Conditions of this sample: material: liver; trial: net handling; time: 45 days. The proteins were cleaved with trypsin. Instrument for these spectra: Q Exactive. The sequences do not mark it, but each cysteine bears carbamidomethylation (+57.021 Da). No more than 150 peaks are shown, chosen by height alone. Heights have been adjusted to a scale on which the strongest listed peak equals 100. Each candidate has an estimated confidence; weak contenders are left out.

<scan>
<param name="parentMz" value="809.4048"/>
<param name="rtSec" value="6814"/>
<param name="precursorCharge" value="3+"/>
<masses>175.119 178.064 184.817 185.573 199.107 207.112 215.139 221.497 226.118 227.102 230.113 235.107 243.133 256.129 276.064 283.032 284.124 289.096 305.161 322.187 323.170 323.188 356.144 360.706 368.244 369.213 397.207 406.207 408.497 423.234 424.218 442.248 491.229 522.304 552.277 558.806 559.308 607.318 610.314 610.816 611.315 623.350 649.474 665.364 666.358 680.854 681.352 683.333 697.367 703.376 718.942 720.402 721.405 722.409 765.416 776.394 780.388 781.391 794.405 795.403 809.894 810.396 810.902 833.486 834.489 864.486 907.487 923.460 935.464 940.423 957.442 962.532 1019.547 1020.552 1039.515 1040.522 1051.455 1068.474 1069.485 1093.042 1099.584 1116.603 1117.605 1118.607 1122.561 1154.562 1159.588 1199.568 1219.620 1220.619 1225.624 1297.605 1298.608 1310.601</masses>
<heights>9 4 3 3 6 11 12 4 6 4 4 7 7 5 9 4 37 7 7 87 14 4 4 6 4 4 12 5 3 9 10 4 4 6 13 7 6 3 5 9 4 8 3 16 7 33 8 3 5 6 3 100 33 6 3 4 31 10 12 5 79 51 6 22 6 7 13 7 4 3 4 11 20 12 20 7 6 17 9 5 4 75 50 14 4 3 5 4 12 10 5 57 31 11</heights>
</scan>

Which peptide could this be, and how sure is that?
LEPPQTQIDCQPGELPTVFTR
How sure: highly likely, 95%

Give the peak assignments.
| m/z | ion |
|---|---|
| 720.402 | y6 |
| 1116.603 | y10 |
| 1117.605 | y10 isotope |
| 284.124 | internal-PGE |
| 721.405 | y6 isotope |
| 833.486 | y7 |
| 1019.547 | y9 |
| 665.364 | internal-PPQTQI |
| 323.170 | internal-PPQ |
| 1118.607 | y10 2nd isotope |
| 552.277 | internal-PPQTQ |
| 907.487 | b8 |
| 397.207 | internal-PGEL |
| 794.405 | b7 |
| 1020.552 | y9 isotope |
| 215.139 | a2 |
| 1310.601 | b11 |
| 962.532 | y8 |
| 424.218 | internal-PPQT |
| 175.119 | y1 |
| 423.234 | y3 |
| 623.350 | y5 |
| 243.133 | b2 |
| 558.806 | y10++ |
| 834.489 | y7 isotope |
| 559.308 | y10++ isotope |
| 360.706 | y6++ |
| 703.376 | y6-NH3 |
| 722.409 | y6 2nd isotope |
| 522.304 | y4 |
| 406.207 | y3-NH3 |
| 795.403 | b7 isotope |
| 776.394 | b7-H2O |
| 1099.584 | y10-NH3 |
| 683.333 | internal-PQTQID |

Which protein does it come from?
Cystatin kininogen-type domain-containing protein (kng1, A0A671TP38), residues 244 to 264.